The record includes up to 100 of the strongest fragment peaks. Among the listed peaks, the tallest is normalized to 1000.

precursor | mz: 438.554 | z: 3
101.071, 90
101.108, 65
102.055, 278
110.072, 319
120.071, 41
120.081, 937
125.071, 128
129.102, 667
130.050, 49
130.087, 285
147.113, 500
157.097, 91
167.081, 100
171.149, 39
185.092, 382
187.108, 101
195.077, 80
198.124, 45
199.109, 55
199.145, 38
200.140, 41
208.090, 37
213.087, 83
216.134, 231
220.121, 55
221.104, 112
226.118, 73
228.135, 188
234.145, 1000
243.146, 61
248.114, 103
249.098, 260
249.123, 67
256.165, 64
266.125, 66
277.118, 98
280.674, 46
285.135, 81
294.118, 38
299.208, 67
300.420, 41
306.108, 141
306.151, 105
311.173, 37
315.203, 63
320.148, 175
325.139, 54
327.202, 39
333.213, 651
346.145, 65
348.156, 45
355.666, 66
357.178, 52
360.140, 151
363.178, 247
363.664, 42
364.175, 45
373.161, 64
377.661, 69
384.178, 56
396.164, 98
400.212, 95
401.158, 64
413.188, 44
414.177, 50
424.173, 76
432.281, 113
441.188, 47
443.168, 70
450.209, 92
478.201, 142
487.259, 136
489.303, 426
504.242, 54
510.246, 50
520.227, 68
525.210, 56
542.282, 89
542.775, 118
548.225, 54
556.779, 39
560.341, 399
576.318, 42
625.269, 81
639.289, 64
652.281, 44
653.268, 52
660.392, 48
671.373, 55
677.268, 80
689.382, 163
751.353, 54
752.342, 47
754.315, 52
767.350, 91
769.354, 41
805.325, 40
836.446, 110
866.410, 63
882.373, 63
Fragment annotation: 147.113 y(1), 234.145 y(2), 333.213 y(3), 432.281 y(4), 489.303 y(5), 560.341 y(6), 280.674 y(6)^2, 689.382 y(7), 836.446 y(8), 487.259 y(9)^2, 400.212 y(11)^3, 213.087 b(2), 478.201 b(4), 625.269 b(5), 754.315 b(6), 377.661 b(6)^2, 882.373 b(8), 129.102 y(1)-18, 130.087 y(1)-17, 216.134 y(2)-18, 315.203 y(3)-18, 671.373 y(7)-18, 542.282 y(10)-18^2, 542.775 y(10)-17^2, 195.077 b(2)-18, 185.092 a(2), 450.209 a(4), 157.097 int. GV, 171.149 int. VV-28, 187.108 int. VS, 198.124 int. PQ-28, 199.145 int. VV, 226.118 int. PQ, 228.135 int. AGV, 249.123 int. FE-28, 256.165 int. GVV, 266.125 int. QH, 277.118 int. FE, 285.135 int. HF, 327.202 int. AGVV, 348.156 int. FEA, 357.178 int. EAGV, 363.178 int. PQH, 396.164 int. HFE-18, 414.177 int. HFE, 510.246 int. PQHF, 639.289 int. PQHFE, 101.071 imm Q, 101.108 imm K, 102.055 imm E, 110.072 imm H, 120.081 imm F
Interpretation: DPQHFEAGVVSK, 99%
Molecular formula: C58H88N16O19
Matched intensity: 74%
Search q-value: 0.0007
Source protein: Transcobalamin 1 (TCN1, A0A0B4UD87)
Protein positions: 103-114
Observed mass: 1312.640 Da

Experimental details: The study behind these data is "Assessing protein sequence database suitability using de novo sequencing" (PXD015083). Experimental condition: organism: Leucoraja erinacea (little skate); material: ampullae of Lorenzini hydrogel; extract: tryptic digest, MCX solid phase extraction. Peptides were generated by digestion with trypsin. The experiment used HCD for fragmentation.